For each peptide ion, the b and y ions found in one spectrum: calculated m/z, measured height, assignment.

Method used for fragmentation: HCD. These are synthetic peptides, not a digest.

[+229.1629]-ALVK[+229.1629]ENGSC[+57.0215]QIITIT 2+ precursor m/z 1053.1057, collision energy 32
233.150/3 "y2"
301.207/4 "b1"
414.291/5 "b2"
513.360/5 "b3"
585.866/2 "b7^2"
629.382/2 "b8^2"
709.397/7 "b9^2"
773.427/86 "b10^2"
829.969/100 "b11^2"
870.618/3 "b4"
886.511/65 "b12^2"
937.034/36 "b13^2"
993.577/4 "b14^2"
999.660/2 "b5"
1113.703/2 "b6"
1257.757/1 "b8"
1658.930/1 "b11"

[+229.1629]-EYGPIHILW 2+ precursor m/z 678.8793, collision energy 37
205.097/3 "y1"
318.181/2 "y2"
359.213/4 "b1"
463.750/40 "b6^2"
520.292/4 "b7^2"
522.276/4 "b2"
579.298/18 "b3"
676.350/7 "b4"
789.434/100 "b5"
926.493/7 "b6"

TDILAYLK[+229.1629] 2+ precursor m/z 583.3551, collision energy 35
217.082/41 "b2"
330.166/67 "b3"
376.276/87 "y1"
443.250/11 "b4"
489.360/85 "y2"
514.287/10 "b5"
652.423/100 "y3"
677.350/2 "b6"
723.460/83 "y4"
836.544/26 "y5"

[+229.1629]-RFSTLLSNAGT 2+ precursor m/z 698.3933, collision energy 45
120.066/51 "y1"
177.087/22 "y2"
386.271/43 "b1"
417.755/100 "b5^2"
474.297/66 "b6^2"
517.813/36 "b7^2"
533.340/5 "b2"
574.835/30 "b8^2"
610.353/2 "b9^2"
620.372/7 "b3"
721.419/48 "b4"
834.503/56 "b5"
947.588/9 "b6"
1034.620/8 "b7"
1148.662/7 "b8"

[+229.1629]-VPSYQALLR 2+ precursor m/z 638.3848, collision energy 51
175.119/100 "y1"
288.203/12 "y2"
329.239/84 "b1"
401.287/5 "y3"
426.291/4 "b2"
472.324/9 "y4"
513.323/61 "b3"
600.383/4 "y5"
676.387/22 "b4"
763.446/5 "y6"
804.445/12 "b5"
850.478/5 "y7"
875.482/2 "b6"
947.531/10 "y8"

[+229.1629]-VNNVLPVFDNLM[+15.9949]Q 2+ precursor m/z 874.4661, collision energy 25
147.076/3 "y1"
294.112/50 "y2"
329.239/2 "b1"
407.196/9 "y3"
521.239/3 "y4"
557.324/3 "b3"
636.266/3 "y5"
656.393/23 "b4"
769.477/100 "b5"
783.334/6 "y6"
965.598/23 "b7"
979.455/23 "y8"
1092.539/4 "y9"
1112.667/11 "b8"
1227.693/7 "b9"
1341.736/8 "b10"
1454.820/14 "b11"